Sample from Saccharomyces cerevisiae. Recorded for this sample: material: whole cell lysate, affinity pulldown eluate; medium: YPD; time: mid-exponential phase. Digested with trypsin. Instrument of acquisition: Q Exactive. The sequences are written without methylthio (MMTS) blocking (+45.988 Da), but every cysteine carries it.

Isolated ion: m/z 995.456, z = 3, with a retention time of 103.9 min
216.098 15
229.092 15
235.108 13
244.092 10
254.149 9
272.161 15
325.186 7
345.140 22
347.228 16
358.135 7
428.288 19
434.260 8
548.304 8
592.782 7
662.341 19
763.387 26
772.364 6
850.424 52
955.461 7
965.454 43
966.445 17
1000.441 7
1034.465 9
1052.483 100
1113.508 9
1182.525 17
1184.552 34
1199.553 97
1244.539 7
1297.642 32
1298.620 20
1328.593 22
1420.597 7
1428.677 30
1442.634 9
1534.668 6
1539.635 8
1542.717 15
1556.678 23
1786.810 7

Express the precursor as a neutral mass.
2983.346 Da = 3 × (m/z − 1.00728).

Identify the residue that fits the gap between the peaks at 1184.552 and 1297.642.
The match is leucine or isoleucine (L/I): gap 113.090, residue mass 113.084.

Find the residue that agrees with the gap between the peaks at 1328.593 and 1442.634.
Gap of 114.041 observed, consistent with residue mass 114.043 for asparagine (N).

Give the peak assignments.
347.23 is y3, 434.26 is y4, 548.30 is y5, 662.34 is y6, 763.39 is y7, 850.42 is y8, 965.45 is y9, 1052.48 is y10, 1199.55 is y11, 1328.59 is y12, 1442.63 is y13, 1556.68 is y14, 272.16 is b3, 1184.55 is b12, 592.78 is b12++, 1297.64 is b13, 1428.68 is b14, 1542.72 is b15, 1034.47 is y10-H2O, 1182.53 is y11-NH3, 254.15 is b3-H2O, 325.19 is b4-H2O, 216.10 is int TN, 229.09 is int NN, 235.11 is int FS, 244.09 is int NE, 358.14 is int NNE

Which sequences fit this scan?
LASASSSLTHNDLMNNEFSDSTNNSSLK (confidence 99%)

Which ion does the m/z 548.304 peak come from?
At m/z 548.304 the ion is y5, which denotes the last 5 residues (NSSLK), charge 1+.

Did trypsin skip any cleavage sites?
None were missed.

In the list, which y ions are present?
y3, y4, y5, y6, y7, y8, y9, y10, y11, y12, y13 and y14.